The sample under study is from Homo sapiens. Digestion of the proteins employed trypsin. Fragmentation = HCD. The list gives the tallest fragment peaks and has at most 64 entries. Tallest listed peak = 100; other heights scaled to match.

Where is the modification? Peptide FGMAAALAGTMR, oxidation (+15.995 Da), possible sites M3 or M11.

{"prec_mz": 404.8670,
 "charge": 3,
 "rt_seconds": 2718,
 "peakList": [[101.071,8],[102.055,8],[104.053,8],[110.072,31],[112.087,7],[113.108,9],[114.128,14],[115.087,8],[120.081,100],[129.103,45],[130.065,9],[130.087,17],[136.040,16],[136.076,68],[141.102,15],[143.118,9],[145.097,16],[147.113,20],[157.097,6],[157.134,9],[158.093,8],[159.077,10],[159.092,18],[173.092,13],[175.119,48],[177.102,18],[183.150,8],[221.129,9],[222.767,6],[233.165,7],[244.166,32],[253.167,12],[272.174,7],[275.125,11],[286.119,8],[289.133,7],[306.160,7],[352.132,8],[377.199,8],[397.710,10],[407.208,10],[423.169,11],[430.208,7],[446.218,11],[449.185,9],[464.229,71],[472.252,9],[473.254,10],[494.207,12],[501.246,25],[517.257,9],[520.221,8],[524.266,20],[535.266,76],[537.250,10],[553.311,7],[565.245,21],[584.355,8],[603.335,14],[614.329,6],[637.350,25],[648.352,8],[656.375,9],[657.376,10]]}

For y4 at 464.229, y5 at 535.266 and b6 at 565.245, M3 gives a match and placement on M11 gives none. The answer is M3, corresponding to FGM[+15.9949]AAALAGTMR.

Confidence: 0.99
Fragment annotation:
175.119: y1
306.160: y2
407.208: y3
464.229: y4
535.266: y5
648.352: y6
352.132: b3
423.169: b4
494.207: b5
565.245: b6
158.093: y1-NH3
289.133: y2-NH3
446.218: y4-H2O
517.257: y5-H2O
430.208: b5-CH4SO
501.246: b6-CH4SO
614.329: b7-CH4SO
177.102: a2
537.250: a6
159.077: int. GT
104.053: imm(M)
112.087: imm(R-NH3)
120.081: imm(F)